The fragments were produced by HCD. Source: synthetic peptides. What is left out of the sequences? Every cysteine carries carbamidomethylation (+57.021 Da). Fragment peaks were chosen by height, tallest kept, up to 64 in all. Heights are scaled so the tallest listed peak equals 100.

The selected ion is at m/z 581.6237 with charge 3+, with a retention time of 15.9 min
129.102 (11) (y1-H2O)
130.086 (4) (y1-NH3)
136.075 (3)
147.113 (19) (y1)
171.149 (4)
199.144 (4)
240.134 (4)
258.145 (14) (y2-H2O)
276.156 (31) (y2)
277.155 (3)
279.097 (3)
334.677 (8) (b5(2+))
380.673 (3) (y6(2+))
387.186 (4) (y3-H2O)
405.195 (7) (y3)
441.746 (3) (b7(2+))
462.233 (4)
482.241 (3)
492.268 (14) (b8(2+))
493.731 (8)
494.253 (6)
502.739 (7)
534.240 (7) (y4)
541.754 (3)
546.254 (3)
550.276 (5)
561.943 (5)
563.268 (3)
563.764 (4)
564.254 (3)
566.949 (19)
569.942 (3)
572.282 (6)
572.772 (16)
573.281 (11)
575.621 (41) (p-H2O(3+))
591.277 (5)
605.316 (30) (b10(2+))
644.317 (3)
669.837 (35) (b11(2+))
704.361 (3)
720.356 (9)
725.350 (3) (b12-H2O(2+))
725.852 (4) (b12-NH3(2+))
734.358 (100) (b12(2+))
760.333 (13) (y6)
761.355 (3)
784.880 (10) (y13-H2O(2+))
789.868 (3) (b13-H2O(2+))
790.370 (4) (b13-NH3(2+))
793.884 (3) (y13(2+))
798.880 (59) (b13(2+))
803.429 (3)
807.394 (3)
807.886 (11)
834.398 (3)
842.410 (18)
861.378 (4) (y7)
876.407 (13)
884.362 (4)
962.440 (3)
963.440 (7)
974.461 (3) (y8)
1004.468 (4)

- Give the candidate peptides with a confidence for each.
  - RPREETLTPEEEEK, firm, 99%

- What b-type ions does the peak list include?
  b5, b7, b8, b10, b11, b12 and b13.

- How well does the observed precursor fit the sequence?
  A theoretical m/z of 581.6234 puts the error at +0.6 ppm.

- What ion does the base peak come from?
  The peak at m/z 734.358 is assigned to b12(2+), which represents the first 12 residues (RPREETLTPEEE), charge 2+.